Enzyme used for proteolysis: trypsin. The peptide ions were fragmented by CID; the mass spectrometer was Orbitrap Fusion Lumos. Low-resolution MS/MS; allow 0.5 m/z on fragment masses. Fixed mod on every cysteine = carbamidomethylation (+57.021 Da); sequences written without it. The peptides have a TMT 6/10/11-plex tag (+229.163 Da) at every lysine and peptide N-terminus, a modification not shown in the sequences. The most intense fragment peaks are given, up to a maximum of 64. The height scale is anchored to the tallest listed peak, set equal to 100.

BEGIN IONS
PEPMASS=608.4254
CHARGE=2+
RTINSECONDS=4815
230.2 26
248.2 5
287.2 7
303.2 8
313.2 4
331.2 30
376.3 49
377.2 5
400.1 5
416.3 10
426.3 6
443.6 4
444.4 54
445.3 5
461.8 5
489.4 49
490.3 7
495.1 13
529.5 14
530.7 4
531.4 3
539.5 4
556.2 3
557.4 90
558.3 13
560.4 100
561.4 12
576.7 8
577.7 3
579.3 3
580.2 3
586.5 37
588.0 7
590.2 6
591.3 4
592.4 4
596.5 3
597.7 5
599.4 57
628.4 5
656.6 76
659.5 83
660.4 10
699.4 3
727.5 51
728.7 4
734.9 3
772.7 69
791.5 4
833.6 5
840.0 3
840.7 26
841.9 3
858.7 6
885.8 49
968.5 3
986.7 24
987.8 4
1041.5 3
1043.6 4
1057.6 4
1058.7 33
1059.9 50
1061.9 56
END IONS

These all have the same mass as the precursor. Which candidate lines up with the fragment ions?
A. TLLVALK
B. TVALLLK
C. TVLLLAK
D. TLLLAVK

(A)
Series b and y, matched ions: 13 for A, 7 for B, 7 for C and 9 for D.

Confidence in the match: confident, 99%
Ions assigned: 303.2 (a1) | 331.2 (b1) | 376.3 (y1) | 377.2 (y1 iso1) | 416.3 (a2) | 426.3 (b2-H2O) | 444.4 (b2) | 445.3 (b2 iso1) | 489.4 (y2) | 490.3 (y2 iso1) | 529.5 (a3) | 539.5 (b3-H2O) | 557.4 (b3) | 558.3 (b3 iso1) | 560.4 (y3) | 561.4 (y3 iso1) | 599.4 (prec-H2O(2+)) | 656.6 (b4) | 659.5 (y4) | 660.4 (y4 iso1) | 727.5 (b5) | 772.7 (y5) | 840.7 (b6) | 841.9 (b6 iso1) | 885.8 (y6)